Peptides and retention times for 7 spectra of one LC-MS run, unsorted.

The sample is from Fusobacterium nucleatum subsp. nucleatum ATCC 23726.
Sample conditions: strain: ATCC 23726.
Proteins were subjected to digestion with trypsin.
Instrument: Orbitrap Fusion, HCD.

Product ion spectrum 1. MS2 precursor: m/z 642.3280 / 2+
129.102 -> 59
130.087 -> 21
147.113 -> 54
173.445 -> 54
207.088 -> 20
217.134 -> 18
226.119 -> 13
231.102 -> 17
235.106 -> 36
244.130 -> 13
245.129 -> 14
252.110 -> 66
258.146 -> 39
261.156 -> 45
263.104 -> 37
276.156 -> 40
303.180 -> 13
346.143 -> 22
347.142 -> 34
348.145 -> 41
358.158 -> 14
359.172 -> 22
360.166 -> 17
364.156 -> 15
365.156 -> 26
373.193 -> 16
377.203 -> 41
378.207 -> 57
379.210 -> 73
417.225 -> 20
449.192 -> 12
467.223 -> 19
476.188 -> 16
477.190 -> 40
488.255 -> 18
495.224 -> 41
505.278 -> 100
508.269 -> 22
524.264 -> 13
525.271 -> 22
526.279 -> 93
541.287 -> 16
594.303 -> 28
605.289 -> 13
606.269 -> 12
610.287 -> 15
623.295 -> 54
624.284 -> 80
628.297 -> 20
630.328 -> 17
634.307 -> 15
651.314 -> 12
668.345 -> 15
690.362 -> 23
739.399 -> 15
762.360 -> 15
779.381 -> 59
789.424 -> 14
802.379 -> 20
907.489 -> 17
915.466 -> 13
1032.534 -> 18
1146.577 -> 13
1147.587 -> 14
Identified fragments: y1-H2O (129.102), y1-NH3 (130.087), y1 (147.113), y2-NH3 (244.130), b2 (252.110), y2 (261.156), internal PFN (359.172), y4-NH3 (488.255), b5 (495.224), y4 (505.278), y10-NH3^2+ (508.269), b6 (594.303), b7-NH3 (634.307), b7 (651.314), y6 (690.362), b8-NH3 (762.360), b8 (779.381), y7 (789.424), y10 (1032.534), y11 (1146.577), y11 M+1 (1147.587)
Sequence: HNSGVVGQPFNK 0.99
tR = 20.5 min

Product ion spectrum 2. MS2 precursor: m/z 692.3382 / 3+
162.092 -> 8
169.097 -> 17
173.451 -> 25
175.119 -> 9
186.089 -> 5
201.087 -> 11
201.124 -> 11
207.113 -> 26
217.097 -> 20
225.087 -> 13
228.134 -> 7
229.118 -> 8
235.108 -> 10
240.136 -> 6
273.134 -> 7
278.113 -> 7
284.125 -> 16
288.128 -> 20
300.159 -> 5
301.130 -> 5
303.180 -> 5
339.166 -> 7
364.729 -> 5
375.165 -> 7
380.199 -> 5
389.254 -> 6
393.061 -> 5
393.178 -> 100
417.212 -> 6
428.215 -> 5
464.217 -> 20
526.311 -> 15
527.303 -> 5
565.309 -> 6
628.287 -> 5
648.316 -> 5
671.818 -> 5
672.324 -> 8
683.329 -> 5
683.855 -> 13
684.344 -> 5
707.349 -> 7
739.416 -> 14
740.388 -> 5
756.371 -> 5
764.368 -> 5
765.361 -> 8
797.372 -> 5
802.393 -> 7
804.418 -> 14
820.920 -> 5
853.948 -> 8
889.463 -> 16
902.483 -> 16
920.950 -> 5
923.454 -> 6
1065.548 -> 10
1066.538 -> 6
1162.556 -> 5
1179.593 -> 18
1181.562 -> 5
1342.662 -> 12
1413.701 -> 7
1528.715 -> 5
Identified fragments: a2 (207.113), b2-H2O (217.097), b2 (235.108), y3 (389.254), internal AELN (428.215), y4 (526.311), y10^2+ (671.818), y10^2+ M+1 (672.324), y11^2+ (707.349), y6 (739.416), y12^2+ (764.368), y13^2+ (820.920), y7 (902.483), y15^2+ (920.950), y8 (1065.548), y9-NH3 (1162.556), y9 (1179.593), y10 (1342.662), y11 (1413.701)
Sequence: FSAELNAYNYYNVHNKK 0.99
tR = 25.2 min

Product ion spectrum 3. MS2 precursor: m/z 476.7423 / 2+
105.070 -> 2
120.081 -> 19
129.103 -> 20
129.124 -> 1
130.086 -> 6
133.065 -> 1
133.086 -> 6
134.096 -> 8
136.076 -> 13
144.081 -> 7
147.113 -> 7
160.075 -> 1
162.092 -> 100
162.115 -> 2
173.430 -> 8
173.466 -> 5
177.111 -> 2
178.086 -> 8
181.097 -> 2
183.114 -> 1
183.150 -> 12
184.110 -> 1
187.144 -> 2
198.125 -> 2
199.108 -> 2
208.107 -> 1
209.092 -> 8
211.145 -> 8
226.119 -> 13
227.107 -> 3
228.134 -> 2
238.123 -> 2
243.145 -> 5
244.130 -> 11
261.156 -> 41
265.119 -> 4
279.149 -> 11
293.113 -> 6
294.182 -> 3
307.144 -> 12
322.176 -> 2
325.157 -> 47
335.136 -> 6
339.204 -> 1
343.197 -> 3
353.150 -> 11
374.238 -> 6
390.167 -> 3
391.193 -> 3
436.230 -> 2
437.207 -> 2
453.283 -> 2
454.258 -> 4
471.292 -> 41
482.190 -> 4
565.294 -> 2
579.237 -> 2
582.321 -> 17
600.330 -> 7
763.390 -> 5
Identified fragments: immonium F (120.081), y1-H2O (129.103), y1-NH3 (130.086), immonium Y (136.076), y1 (147.113), a1 (162.092), internal PI-CO (183.150), internal PI (211.145), internal IN (228.134), y2-H2O (243.145), y2-NH3 (244.130), y2 (261.156), internal YE-CO (265.119), internal YE (293.113), a2 (325.157), b2-H2O (335.136), b2 (353.150), y3 (374.238), internal YEP (390.167), y4-H2O (453.283), y4-NH3 (454.258), y4 (471.292), b3 (482.190), b4 (579.237), y5-H2O (582.321), y5 (600.330), y6 (763.390)
Sequence: (+42.01)-FYEPINK 0.90
tR = 30.7 min

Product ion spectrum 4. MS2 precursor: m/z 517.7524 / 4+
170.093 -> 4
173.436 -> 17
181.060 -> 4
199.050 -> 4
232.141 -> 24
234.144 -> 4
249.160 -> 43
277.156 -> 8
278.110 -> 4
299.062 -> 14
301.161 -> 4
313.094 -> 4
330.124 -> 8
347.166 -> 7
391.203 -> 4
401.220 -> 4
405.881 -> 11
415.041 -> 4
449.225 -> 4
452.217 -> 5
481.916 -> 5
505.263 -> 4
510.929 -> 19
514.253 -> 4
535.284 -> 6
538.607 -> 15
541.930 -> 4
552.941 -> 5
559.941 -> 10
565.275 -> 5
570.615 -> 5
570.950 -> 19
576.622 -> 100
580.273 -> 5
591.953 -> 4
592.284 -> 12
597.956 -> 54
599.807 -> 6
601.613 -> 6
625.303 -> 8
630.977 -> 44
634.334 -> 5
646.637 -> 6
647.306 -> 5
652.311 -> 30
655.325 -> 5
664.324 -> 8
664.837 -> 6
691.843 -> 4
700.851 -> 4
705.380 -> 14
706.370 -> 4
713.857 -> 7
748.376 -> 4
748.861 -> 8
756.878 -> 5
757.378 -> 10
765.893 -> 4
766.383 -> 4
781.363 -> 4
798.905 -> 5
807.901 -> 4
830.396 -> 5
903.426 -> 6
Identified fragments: y2 (232.141), a2 (249.160), b2 (277.156), y3 (347.166), b3 (391.203), y7^2+ (401.220), y10^3+ (405.881), y12^3+ (481.916), y13^3+ (510.929), y9-NH3^2+ (535.284), y14^3+ (559.941), y15^3+ (597.956), y10-NH3^2+ (599.807), y16^3+ (652.311), y11-NH3^2+ (664.324), y12-NH3^2+ (713.857), y13-H2O^2+ (756.878), y13-NH3^2+ (757.378), y13^2+ (765.893), y14-H2O^2+ (830.396)
Sequence: LYNM(+15.99)SVEEREQLGRN(+0.98)GR 0.98
tR = 20.2 min

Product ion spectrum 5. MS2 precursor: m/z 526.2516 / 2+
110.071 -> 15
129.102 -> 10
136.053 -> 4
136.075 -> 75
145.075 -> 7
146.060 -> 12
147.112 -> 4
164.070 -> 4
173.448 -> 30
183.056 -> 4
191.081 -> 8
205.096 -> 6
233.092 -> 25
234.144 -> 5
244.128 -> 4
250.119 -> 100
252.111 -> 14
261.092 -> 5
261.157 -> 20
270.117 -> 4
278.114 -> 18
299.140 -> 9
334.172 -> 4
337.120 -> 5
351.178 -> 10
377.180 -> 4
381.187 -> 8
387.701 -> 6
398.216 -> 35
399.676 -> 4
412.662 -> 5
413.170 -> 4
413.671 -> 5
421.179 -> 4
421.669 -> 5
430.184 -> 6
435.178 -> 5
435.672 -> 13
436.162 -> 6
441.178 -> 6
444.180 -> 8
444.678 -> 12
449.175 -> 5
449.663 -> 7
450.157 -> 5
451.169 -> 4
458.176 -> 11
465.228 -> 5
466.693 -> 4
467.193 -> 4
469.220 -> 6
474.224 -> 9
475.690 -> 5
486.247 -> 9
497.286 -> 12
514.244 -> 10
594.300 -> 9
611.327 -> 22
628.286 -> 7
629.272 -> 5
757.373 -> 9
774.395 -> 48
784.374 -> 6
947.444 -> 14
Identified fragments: immonium H (110.071), y1-H2O (129.102), immonium Y (136.075), y1 (147.112), y2-NH3 (244.128), a2 (250.119), internal HN (252.111), b2-NH3 (261.092), y2 (261.157), b2 (278.114), internal NVH (351.178), y3-NH3 (381.187), y6^2+ (387.701), y3 (398.216), b3 (441.178), y4 (497.286), internal YNVH (514.244), y5-NH3 (594.300), y5 (611.327), y6-NH3 (757.373), y6 (774.395)
Sequence: NYYNVHNK 0.99
tR = 16.9 min

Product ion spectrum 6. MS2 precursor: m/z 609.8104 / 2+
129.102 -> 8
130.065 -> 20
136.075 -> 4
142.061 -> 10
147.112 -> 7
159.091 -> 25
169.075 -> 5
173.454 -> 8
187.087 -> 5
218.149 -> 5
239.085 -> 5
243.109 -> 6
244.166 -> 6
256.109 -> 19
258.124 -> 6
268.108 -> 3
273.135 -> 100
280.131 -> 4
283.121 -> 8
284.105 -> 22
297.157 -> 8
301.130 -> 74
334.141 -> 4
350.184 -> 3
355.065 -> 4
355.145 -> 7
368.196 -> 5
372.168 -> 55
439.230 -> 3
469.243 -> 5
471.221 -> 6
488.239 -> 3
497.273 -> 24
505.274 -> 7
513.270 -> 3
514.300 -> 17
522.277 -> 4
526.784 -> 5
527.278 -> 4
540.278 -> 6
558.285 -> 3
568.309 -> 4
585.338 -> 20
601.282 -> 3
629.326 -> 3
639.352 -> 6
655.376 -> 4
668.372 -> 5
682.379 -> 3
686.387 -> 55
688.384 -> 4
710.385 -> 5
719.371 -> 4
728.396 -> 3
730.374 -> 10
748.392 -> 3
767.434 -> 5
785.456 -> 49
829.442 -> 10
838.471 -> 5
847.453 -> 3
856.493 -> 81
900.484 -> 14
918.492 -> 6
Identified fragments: y1-H2O (129.102), y1 (147.112), immonium W (159.091), y2 (218.149), internal WA (258.124), a2 (273.135), b2-H2O (283.121), b2-NH3 (284.105), b2 (301.130), b3-NH3 (355.145), b3 (372.168), y7-H2O (730.374), y7 (748.392), y8-H2O (829.442), y8 (847.453), y9-H2O (900.484), y9 (918.492)
Sequence: NWAVN(+0.98)AESKAK 0.95
tR = 22.0 min

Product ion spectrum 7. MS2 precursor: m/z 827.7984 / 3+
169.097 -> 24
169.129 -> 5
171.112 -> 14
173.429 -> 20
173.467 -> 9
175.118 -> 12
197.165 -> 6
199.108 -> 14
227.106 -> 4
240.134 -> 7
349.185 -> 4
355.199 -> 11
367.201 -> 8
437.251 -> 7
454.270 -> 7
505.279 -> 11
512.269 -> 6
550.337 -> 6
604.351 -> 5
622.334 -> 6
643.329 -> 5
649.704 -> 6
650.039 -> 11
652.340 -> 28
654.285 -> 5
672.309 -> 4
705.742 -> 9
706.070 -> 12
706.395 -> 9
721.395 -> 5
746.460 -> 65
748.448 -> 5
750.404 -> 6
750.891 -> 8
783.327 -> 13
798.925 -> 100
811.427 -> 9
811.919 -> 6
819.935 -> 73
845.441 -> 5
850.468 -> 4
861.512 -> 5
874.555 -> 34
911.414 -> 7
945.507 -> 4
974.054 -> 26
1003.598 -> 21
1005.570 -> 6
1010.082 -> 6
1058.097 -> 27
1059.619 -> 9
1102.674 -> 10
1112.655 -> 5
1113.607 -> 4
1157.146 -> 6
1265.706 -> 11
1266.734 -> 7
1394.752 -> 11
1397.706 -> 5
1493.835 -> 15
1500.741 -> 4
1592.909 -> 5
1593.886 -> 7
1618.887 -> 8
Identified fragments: b2 (169.097), y1 (175.118), b4-H2O (349.185), internal PEK (355.199), b4 (367.201), y3 (437.251), internal PEKV (454.270), y4 (550.337), y6 (746.460), y7 (874.555), y16^2+ (974.054), y8 (1003.598), y18^2+ (1058.097), y9 (1102.674), y20^2+ (1157.146), y10 (1265.706), y11 (1394.752), y12 (1493.835), y13 (1592.909)
Sequence: PAPTPAPEKVVEYVEKPVIVYR 0.99
tR = 29.7 min